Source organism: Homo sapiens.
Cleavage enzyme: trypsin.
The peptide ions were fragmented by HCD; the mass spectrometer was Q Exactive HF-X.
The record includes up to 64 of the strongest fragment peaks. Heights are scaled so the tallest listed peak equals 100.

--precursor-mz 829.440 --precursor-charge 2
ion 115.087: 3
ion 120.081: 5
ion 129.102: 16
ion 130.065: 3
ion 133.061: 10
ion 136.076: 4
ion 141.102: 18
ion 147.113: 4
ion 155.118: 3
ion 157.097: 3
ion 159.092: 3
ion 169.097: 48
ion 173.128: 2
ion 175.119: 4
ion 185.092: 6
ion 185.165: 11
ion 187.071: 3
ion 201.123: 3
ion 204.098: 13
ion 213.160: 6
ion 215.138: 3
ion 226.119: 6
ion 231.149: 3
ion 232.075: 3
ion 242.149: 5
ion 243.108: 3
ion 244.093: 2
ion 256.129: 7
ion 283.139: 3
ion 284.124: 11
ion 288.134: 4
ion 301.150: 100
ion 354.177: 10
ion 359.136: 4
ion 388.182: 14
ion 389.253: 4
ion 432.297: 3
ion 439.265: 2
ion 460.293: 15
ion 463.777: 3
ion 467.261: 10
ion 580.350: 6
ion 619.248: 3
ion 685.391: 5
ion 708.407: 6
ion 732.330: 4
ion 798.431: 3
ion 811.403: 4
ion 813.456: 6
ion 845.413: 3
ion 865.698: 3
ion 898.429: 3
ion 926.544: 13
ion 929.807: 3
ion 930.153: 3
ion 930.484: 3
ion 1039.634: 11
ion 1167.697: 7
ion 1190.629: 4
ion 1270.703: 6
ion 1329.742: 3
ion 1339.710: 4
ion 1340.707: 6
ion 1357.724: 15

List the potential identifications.
KLFAPQQILQCSPAN
How sure: 0.99

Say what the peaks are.
120.08 (imm F); 133.06 (y1); 141.10 (int AP-CO); 157.10 (int SP-CO); 169.10 (int AP); 185.09 (int SP); 187.07 (y2-NH3); 204.10 (y2); 226.12 (int PQ); 232.08 (int QC); 242.15 (int QI); 256.13 (int SPA); 283.14 (y3-H2O); 284.12 (y3-NH3); 301.15 (y3); 354.18 (int PQQ); 359.14 (int CSPA); 388.18 (y4); 389.25 (b3); 432.30 (a4); 460.29 (b4); 463.78 (b8^2); 467.26 (int PQQI); 619.25 (y6); 685.39 (b6); 708.41 (int PQQILQ); 732.33 (y7); 813.46 (b7); 845.41 (y8); 926.54 (b8); 1039.63 (b9); 1167.70 (b10); 1270.70 (b11); 1329.74 (a12); 1339.71 (b12-H2O); 1340.71 (b12-NH3); 1357.72 (b12)